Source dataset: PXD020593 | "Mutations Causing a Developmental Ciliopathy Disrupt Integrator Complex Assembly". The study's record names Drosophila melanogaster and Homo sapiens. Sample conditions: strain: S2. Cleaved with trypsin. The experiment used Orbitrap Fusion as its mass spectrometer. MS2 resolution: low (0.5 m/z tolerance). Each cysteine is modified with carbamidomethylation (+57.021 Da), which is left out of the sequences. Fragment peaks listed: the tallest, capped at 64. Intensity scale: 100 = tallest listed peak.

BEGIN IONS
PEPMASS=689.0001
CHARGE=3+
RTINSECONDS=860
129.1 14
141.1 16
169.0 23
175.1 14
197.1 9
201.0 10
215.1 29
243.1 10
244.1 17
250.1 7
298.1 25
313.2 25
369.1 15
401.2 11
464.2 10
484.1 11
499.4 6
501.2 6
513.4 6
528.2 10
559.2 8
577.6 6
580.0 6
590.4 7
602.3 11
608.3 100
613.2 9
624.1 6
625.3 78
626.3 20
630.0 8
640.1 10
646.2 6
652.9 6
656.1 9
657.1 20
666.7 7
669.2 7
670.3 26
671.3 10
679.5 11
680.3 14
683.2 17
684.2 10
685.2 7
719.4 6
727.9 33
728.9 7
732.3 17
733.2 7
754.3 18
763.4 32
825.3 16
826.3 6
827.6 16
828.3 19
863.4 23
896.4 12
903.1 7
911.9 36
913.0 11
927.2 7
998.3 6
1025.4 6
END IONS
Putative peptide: ELPAEAN(deam)GGAEEAAEPPKQR (confidence 98%)
Calculated monoisotopic mass: 2063.9760 Da | Share of listed intensity explained: 59% | Bonds covered: 16 of 19 | Protein match: Recombination repair protein 1 (Rrp1, P27864) | Organism: Drosophila melanogaster | Residues whose order the peaks leave open: P17-Q19
Identified fragments: 175.1: y1 +R, 528.2: y4 +PKQ, 625.3: y5 +P, 313.2: y5 2+, 754.3: y6 +E, 825.3: y7 +A, 896.4: y8 +A, 1025.4: y9 +E, 513.4: y9 2+, 577.6: y10 2+ +E, 613.2: y11 2+ +A, 670.3: y13 2+ +GG, 727.9: y14 2+ +N(deam), 763.4: y15 2+ +A, 828.3: y16 2+ +E, 863.4: y17 2+ +A, 911.9: y18 2+ +P, 608.3: y18 3+, 646.2: y19 3+ +L, 243.1: b2 +EL, 656.1: b14 2+, 903.1: y18-H2O 2+, 215.1: a2, 683.2: precursor-H2O 3+, 626.3: y5 iso1, 826.3: y7 iso1